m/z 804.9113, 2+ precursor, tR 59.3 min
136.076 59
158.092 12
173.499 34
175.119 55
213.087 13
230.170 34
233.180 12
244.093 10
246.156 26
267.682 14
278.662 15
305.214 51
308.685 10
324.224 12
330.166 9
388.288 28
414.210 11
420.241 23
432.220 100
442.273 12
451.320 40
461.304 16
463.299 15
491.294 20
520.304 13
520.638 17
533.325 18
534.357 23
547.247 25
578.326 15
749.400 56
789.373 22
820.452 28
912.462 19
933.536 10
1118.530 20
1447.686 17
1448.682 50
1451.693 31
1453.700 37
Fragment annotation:
m/z 158.092: y1-NH3
m/z 175.119: y1
m/z 305.214: intact tag
m/z 330.166: int SLE
m/z 414.210: y3-H2O
m/z 432.220: y3
m/z 463.299: a1
m/z 491.294: b1
m/z 547.247: y4
m/z 578.326: b2
m/z 789.373: y6
m/z 820.452: b4
m/z 933.536: b5
m/z 1118.530: y9
Ranking:
1. (tmtpro)-WSLELEDQER	99%
Share of listed intensity explained: 38%
Protein: Nuclear pore glycoprotein p62 (Nup62, P17955)
Taxon: Rattus norvegicus
Neutral mass: 1607.808 Da
Order taken from the database: L3-E4, Q8-E9

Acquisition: The sample material stems from Rattus norvegicus. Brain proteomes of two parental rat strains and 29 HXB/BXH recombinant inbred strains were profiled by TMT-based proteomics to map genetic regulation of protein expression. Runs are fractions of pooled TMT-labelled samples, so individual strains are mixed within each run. Sample conditions: material: whole brain. Digestion was done with trypsin. Tandem mass spectra were obtained on Orbitrap Fusion by means of HCD fragmentation.